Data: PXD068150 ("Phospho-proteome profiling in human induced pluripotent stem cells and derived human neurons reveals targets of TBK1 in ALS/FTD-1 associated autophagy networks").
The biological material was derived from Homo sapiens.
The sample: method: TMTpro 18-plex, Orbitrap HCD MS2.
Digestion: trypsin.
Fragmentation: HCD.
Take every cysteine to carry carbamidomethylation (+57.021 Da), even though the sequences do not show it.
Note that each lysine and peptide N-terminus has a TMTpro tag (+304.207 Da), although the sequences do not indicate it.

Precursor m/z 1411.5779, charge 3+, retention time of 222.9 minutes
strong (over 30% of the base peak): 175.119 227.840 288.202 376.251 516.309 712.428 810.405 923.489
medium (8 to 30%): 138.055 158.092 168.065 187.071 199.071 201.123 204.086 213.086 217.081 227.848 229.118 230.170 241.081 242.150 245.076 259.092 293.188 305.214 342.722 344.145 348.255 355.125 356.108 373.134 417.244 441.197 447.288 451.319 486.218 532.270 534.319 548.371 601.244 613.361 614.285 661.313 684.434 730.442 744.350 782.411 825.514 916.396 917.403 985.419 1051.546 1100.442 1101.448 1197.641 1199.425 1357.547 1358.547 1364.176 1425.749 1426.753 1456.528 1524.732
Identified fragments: y1 175.119; y2 288.202; y3 417.244; y4 532.270; y5 661.313; b1 376.251; b2 447.288; b3 614.285; b5 810.405; b6 923.489; b7 1051.546; y1-NH3 158.092; y6-H3PO4 744.350; y8-H3PO4 916.396; b3-H3PO4 516.309; b4-H3PO4 613.361; b5-H3PO4 712.428; b6-H3PO4 825.514; b9-H3PO4 1197.641; b11-H3PO4 1425.749; a1 348.255; a5 782.411; int. EG 187.071; int. SE-H2O 199.071; int. DI-CO 201.123; int. SE 217.081; int. DI 229.118; int. LQ 242.150; int. ED 245.076; int. DID 344.145; int. QED-H2O 355.125; int. QED 373.134; int. LQED 486.218; tag ion 305.214; y8-H3PO4 M+1 917.403; b11-H3PO4 M+1 1426.753
Best match: AAS[+79.9663]PVLQEDIDIEGVQSEGQDNGAEDS[+79.9663]GDT[+79.9663]EDELR
Confidence: 55%
Could also be: AAS[+79.9663]PVLQEDIDIEGVQS[+79.9663]EGQDNGAEDSGDT[+79.9663]EDELR [35%]
Localization is not certain.
Organism: Homo sapiens; Observed mass: 4231.712 Da